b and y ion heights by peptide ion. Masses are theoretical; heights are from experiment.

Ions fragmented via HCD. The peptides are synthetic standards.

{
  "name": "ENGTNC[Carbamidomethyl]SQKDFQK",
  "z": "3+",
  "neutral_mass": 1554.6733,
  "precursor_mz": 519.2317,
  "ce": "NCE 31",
  "mzs": [147.113,244.093,275.171,333.184,397.214,422.240,440.730,520.745,537.267,577.767,628.290,656.801,665.362,713.823,793.420,880.452,1040.483,1154.526],
  "intensities": [220,40,60,80,20,210,180,549,180,949,250,999,100,130,30,130,40,20],
  "label": ["y1","b2","y2","y5^2","y6^2","y3","y7^2","y8^2","y4","y9^2","y10^2","y11^2","y5","y12^2","y6","y7","y8","y9"]
}

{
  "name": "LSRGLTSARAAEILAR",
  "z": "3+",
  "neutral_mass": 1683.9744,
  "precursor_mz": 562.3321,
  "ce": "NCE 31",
  "mzs": [175.119,201.123,246.156,357.224,359.240,414.246,471.778,485.793,507.296,529.309,542.815,579.833,601.367,607.336,628.378,663.878,664.886,672.404,715.410,720.420,743.441,755.939,786.447],
  "intensities": [999,159,159,174,111,63,349,79,63,111,48,159,190,729,63,539,745,222,63,555,396,745,63],
  "label": ["y1","b2","y2","b3","y3","b4","b9^2","y9^2","b10^2","y10^2","b11^2","y11^2","y5","b12^2","b6","b13^2","y13^2","y6","b7","b14^2","y7","b15^2","b8"]
}

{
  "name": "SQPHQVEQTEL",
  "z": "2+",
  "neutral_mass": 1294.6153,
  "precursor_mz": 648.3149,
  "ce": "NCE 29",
  "mzs": [132.102,216.098,261.145,362.192,403.693,450.210,467.723,490.251,518.246,578.268,582.768,619.293,677.337,806.379,934.438,1035.485,1080.532,1164.528],
  "intensities": [258,999,290,301,75,129,333,86,494,226,301,43,591,741,795,559,494,269],
  "label": ["y1","b2","y2","y3","b7^2","b4","b8^2","y4","b9^2","b5","b10^2","y5","b6","b7","b8","b9","y9","b10"]
}

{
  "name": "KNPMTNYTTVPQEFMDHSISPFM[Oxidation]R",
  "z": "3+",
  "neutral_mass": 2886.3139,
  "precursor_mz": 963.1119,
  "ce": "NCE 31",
  "mzs": [175.119,243.145,471.238,495.745,553.258,566.276,572.286,618.779,653.308,686.329,692.313,756.834,766.392,820.863,849.392,853.424,869.390,918.924,950.440,969.448,990.483,1019.972,1051.488,1061.472,1101.503,1105.510,1150.556,1209.049,1210.057,1236.550,1323.095,1383.618,1512.661,1737.772],
  "intensities": [270,320,70,160,60,200,90,40,360,80,100,100,260,50,100,380,999,110,60,80,350,120,110,60,50,200,370,90,80,150,50,100,50,340],
  "label": ["y1","b2","b4","y8^2","y9^2","y4","b5","y10^2","y5","b6","y11^2","y12^2","y6","y13^2","b7","y7","y14^2","y15^2","b8","y16^2","y8","y17^2","b9","b18^2","y18^2","y9","b10","y20^2","b21^2","y10","y22^2","y11","y12","y14"]
}